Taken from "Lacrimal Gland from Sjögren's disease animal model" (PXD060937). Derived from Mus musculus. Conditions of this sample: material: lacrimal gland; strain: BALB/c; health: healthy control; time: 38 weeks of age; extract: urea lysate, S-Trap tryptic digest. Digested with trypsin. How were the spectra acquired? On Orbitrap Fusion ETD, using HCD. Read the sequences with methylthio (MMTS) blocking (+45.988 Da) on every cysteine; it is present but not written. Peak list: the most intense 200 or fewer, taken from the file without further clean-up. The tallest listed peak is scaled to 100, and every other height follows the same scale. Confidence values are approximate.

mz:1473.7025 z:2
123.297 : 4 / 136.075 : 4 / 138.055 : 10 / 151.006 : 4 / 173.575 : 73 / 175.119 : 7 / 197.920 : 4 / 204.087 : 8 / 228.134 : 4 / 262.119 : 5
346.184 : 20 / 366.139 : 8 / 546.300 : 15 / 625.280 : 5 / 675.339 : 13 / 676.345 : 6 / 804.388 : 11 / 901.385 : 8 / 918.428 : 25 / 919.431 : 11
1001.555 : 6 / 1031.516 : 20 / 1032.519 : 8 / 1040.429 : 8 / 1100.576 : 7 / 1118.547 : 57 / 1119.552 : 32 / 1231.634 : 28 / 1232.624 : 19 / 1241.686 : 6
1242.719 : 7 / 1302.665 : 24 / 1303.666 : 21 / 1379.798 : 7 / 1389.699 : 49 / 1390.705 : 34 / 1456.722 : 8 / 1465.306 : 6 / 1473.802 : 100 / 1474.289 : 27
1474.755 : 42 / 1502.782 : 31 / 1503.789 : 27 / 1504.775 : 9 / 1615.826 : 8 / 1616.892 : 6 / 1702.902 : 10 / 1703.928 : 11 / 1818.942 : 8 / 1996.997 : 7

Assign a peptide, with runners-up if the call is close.
GFGYAEFEDLDSLLSALSLNEESLGNR
Certainty: 0.99

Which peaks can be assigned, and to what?
ion	m/z
y1	175.119
y3	346.184
y5	546.300
y6	675.339
y7	804.388
y8	918.428
y9	1031.516
y10	1118.547
y11	1231.634
y12	1302.665
y13	1389.699
y14	1502.782
y16	1702.902
b3	262.119
b8	901.385
internal-LN	228.134
immonium Y	136.075
y6 iso1	676.345
y8 iso1	919.431
y9 iso1	1032.519
y10 iso1	1119.552
y12 iso1	1303.666
y13 iso1	1390.705
y14 iso1	1503.789

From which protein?
Eukaryotic translation initiation factor 4B (Eif4b, Q8BGD9), residues 138 to 164.

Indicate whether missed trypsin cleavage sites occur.
Missed sites: 0.

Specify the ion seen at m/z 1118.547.
The annotation at m/z 1118.547 is y10, which stands for the last 10 residues (SLNEESLGNR), charge 1+.

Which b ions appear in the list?
b3 and b8.